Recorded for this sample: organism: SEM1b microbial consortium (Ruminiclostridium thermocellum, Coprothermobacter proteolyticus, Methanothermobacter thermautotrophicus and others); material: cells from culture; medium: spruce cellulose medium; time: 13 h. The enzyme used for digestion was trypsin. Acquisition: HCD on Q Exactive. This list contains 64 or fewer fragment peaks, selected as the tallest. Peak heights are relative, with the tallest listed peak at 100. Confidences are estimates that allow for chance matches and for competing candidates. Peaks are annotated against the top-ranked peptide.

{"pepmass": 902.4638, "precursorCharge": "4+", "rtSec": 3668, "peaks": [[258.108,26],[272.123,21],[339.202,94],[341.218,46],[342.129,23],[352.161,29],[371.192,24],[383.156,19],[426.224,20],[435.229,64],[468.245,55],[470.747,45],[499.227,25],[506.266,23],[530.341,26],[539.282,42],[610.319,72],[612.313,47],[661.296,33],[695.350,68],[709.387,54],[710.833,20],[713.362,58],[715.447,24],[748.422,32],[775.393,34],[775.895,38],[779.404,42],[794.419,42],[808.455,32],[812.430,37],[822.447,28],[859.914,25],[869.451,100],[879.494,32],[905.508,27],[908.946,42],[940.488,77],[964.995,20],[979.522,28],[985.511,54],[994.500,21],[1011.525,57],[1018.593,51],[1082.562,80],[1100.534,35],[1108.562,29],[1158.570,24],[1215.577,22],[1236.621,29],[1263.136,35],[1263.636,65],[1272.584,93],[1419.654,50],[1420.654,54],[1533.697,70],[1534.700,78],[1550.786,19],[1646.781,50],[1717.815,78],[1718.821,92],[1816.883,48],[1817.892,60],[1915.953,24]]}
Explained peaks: internal QE = 258.108 | internal EAA = 272.123 | internal PLQ = 339.202 | internal AAVV = 341.218 | b3 = 352.161 | internal LQE = 371.192 | b8-H2O++ = 426.224 | b8++ = 435.229 | internal PLQE = 468.245 | b9++ = 470.747 | b4 = 499.227 | b10++ = 506.266 | y4 = 530.341 | internal PLQEA = 539.282 | internal PLQEAA = 610.319 | b5 = 612.313 | b6-H2O = 695.350 | b6 = 713.362 | b7-H2O = 794.419 | b7 = 812.430 | y6 = 822.447 | b8 = 869.451 | y15++ = 908.946 | b9 = 940.488 | y7 = 985.511 | b10 = 1011.525 | b11 = 1082.562 | y8 = 1100.534 | y22++ = 1263.136 | y22++ 13C = 1263.636 | y10 = 1272.584 | y11 = 1419.654 | y11 13C = 1420.654 | y12 = 1533.697 | y12 13C = 1534.700 | y13 = 1646.781 | y14 = 1717.815 | y14 13C = 1718.821 | y15 = 1816.883 | y15 13C = 1817.892 | y16 = 1915.953
Match: VHDFLTVGAAAPLQEAAVVALNFGDDYYENLKR
ID confidence: 0.99
Modified residues: none | Precursor error: +2.9 ppm | Intensity explained: 76% | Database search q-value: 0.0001 | Precursor neutral mass: 3605.826 Da